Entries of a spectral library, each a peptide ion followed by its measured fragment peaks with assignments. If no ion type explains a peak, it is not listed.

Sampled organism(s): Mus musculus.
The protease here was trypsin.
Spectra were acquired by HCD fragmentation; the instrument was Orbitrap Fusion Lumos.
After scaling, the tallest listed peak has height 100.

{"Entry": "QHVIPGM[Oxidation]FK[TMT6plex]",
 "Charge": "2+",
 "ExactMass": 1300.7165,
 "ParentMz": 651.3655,
 "peaks": {"155.081": [1, "int PG"],"209.140": [2, "int HV-CO"],"230.170": [10, "cleaved tag"],"237.135": [3, "int HV"],"248.114": [17, "b(2)-H2O"],"249.098": [48, "b(2)-NH3"],"266.125": [20, "b(2)"],"302.117": [1, "int PGM[Oxidation]"],"347.183": [13, "b(3)-H2O"],"348.167": [22, "b(3)-NH3"],"350.219": [2, "int HVI"],"365.193": [28, "b(3)"],"376.276": [11, "y(1)"],"380.731": [2, "y(5)-CH4SO++"],"412.731": [3, "y(5)++"],"460.267": [5, "b(4)-H2O"],"478.277": [1, "b(4)"],"523.345": [8, "y(2)"],"606.382": [5, "y(3)-CH4SO"],"663.403": [9, "y(4)-CH4SO"],"727.401": [3, "y(4)"],"760.455": [100, "y(5)-CH4SO"],"824.454": [23, "y(5)"],"873.539": [15, "y(6)-CH4SO"],"937.537": [4, "y(6)"],"972.608": [5, "y(7)-CH4SO"],"1036.606": [2, "y(7)"]}}
Confidence: high, 98%

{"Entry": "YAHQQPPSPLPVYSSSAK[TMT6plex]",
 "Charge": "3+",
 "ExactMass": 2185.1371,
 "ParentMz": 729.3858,
 "peaks": {"136.076": [29, "Y immonium"],"169.134": [65, "int PV-CO"],"183.149": [13, "int PL-CO"],"185.092": [7, "int PS"],"197.129": [38, "int PV"],"211.144": [7, "int PL"],"223.108": [6, "int YS-CO"],"230.170": [33, "cleaved tag"],"251.103": [5, "int YS"],"257.124": [5, "int QQ"],"264.135": [10, "int PPS-H2O"],"266.125": [14, "int HQ"],"282.145": [14, "int PPS"],"360.192": [9, "int PVY"],"363.172": [5, "b(6)++"],"372.167": [25, "b(3)"],"376.276": [58, "y(1)"],"394.184": [15, "int HQQ"],"446.210": [8, "b(8)-H2O++"],"447.224": [5, "int PVYS"],"447.313": [55, "y(2)"],"455.215": [5, "b(8)++"],"492.282": [30, "int PPSPL"],"500.226": [24, "b(4)"],"503.742": [6, "b(9)++"],"534.346": [60, "y(3)"],"600.290": [7, "b(11)-NH3++"],"611.258": [5, "b(5)-NH3"],"621.377": [68, "y(4)"],"628.284": [74, "b(5)"],"690.399": [6, "y(5)-H2O"],"708.409": [100, "y(5)"],"725.337": [14, "b(6)"],"853.463": [8, "y(6)-H2O"],"871.472": [87, "y(6)"],"891.411": [19, "b(8)-H2O"],"909.422": [21, "b(8)"],"970.541": [15, "y(7)"],"1067.593": [32, "y(8)"],"1091.562": [5, "a(10)"],"1119.558": [30, "b(10)"],"1120.561": [32, "b(10) 13C"]}}
Confidence: high, 99%